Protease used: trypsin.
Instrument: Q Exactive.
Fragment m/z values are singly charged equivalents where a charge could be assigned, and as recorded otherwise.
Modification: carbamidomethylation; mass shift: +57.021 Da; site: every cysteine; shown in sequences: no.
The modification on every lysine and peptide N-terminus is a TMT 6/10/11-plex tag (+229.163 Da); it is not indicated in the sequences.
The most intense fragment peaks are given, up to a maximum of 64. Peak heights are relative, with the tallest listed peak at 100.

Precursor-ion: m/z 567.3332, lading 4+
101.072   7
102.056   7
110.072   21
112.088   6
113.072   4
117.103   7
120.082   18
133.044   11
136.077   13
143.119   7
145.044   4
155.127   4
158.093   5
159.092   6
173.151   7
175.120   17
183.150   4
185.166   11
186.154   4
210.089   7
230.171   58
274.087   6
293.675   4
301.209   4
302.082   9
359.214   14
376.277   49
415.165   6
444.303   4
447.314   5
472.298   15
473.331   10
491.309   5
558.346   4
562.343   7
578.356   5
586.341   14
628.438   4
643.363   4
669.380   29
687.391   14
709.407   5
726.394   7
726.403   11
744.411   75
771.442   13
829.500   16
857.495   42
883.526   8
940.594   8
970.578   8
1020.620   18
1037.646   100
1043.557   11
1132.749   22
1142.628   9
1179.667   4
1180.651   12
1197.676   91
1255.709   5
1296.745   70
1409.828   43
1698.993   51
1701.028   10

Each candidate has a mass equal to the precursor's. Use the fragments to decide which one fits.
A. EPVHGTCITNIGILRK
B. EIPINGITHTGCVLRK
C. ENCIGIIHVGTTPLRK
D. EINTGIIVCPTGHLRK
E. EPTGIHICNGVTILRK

D

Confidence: confident
Assignments: 376.277 y1 +K, 940.594 y6, 1037.646 y7 +P, 1197.676 y8 +C, 1296.745 y9 +V, 1409.828 y10 +I, 359.214 b1 +E, 472.298 b2 +I, 586.341 b3 +N, 687.391 b4 +T, 744.411 b5 +G, 857.495 b6 +I, 970.578 b7 +I, 628.438 y3-NH3, 1020.620 y7-NH3, 1179.667 y8-H2O, 1180.651 y8-NH3, 669.380 b4-H2O, 726.394 b5-H2O, 444.303 a2, 558.346 a3, 829.500 a6, 102.056 immonium E, 110.072 immonium H, 112.088 immonium R-NH3, 133.044 immonium C(cam), 230.171 tag ion